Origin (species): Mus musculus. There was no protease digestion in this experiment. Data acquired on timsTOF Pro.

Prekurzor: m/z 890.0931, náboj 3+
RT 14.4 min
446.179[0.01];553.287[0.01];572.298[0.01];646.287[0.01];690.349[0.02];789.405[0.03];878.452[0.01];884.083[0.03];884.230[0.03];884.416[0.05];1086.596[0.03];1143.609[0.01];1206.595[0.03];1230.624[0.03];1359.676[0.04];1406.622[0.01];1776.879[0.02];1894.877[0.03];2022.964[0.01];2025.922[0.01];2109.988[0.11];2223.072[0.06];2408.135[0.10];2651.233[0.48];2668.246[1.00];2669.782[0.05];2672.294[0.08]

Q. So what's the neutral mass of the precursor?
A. Applying (m/z − 1.00728) × 3 yields 2667.257 Da.

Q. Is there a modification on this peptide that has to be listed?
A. No, none.

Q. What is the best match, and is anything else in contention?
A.
#1 QMWISKQEYDESGPSIVHRKCF	99%

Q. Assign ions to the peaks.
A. 2668.25 [precursor]; 2109.99 [y18]; 2223.07 [y19]; 884.42 [precursor-NH3+++]; 1359.68 [y12]; 1086.60 [y9]; 1230.62 [y11]; 1894.88 [y16]; 884.08 [precursor-H2O+++]; 789.41 [y6]; 690.35 [y5]; 446.18 [b3]; 2022.96 [y17]; 572.30 [y10++]; 1143.61 [y10]; 553.29 [y4]; 646.29 [b10-H2O++]

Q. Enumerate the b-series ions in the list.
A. b3.

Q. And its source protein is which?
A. Actin, cytoplasmic 2 (Actg1, P63260), residues 354 to 375; the same sequence is also encoded elsewhere (other genes: 1).

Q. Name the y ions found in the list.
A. y4, y5, y6, y9, y10, y11, y12, y16, y17, y18 and y19.

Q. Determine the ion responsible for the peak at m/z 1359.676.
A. The ion y12 gives the peak at m/z 1359.676; it corresponds to the last 12 residues (ESGPSIVHRKCF), charge 1+.